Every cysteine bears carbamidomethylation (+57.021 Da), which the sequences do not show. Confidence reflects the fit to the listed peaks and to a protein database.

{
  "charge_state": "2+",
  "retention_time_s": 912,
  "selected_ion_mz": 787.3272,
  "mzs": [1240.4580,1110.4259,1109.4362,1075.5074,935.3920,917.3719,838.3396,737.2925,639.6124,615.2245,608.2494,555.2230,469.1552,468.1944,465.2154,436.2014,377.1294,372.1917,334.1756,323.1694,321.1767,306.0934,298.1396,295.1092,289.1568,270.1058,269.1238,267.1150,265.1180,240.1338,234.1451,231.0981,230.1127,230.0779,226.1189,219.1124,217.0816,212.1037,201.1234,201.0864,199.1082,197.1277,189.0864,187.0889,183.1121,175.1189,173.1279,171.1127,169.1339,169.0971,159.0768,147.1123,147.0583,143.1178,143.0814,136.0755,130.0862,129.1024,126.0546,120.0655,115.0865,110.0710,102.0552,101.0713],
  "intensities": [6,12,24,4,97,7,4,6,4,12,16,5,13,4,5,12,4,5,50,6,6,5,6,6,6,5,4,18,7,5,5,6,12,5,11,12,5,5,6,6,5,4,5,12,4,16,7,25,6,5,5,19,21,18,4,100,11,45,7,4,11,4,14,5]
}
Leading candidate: (carb)-AVYMMPTEGDDSSK
Estimated confidence: confident
Mods: carbamylation on the N-terminus
Theoretical neutral mass: 1572.6436 Da
Error: -2.4 ppm
Share of listed intensity explained: 44%
Cleavages seen: 8 of 13
Measured neutral mass: 1572.640 Da
Residues the ladder does not order: A1-M5, G9-D10
Assigned peaks: 102.06 E immonium, 129.10 y1-H2O, 130.09 y1-NH3, 136.08 Y immonium, 147.11 y1, 234.15 y2, 321.18 y3, 436.20 y4, 608.25 y6, 615.22 internal PTEGDD, 737.29 y7, 838.34 y8, 935.39 y9

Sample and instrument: The sample was taken from Homo sapiens. Sample details: run type: fraction series; material: post-mortem brain tissue; clinical group: dementia; fraction: ERLIC fraction 14. The digestion used trypsin. Fragmentation by HCD.